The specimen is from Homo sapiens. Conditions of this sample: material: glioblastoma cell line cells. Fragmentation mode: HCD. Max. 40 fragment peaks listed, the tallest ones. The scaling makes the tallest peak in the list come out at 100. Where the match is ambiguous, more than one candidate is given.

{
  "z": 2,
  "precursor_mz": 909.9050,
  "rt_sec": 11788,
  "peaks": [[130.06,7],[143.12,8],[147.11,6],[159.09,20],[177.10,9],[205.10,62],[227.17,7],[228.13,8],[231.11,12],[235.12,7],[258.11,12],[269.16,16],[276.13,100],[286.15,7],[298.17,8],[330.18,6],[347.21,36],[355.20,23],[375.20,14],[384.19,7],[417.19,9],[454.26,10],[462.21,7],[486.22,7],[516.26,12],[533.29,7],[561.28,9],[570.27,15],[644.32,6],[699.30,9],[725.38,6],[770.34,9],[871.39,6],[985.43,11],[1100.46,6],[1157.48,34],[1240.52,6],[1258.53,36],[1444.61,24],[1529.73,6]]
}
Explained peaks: 269.16: y2+ +HL, 384.19: y3+ +D, 570.27: y4+ +W, 699.30: y5+ +E, 770.34: y6+ +A, 871.39: y7+ +T, 985.43: y8+ +N, 1100.46: y9+ +D, 1157.48: y10+ +G, 1258.53: y11+ +T, 1444.61: y12+ +W, 205.10: b2+ +FG, 276.13: b3+ +A, 375.20: b4+ +V, 561.28: b5+ +W, 1240.52: y11-H2O+, 644.32: b6-H2O+, 177.10: a2+, 347.21: a4+, 533.29: a5+, 228.13: int. GAV, 286.15: int. VW, 159.09: immonium W
Leading candidate: FGAVWTGDNTAEWDHL, almost certain, 99%
Modified residues: none | Formula: C83H111N21O26 | Theoretical neutral mass: 1817.8009 Da | Precursor error: -3.0 ppm | Intensity explained: 75% | Source protein: Neutral alpha-glucosidase AB (GANAB, Q14697) | Species: Homo sapiens | Observed mass: 1817.795 Da | Order not fixed by the main ion series: F1-G2, H15-L16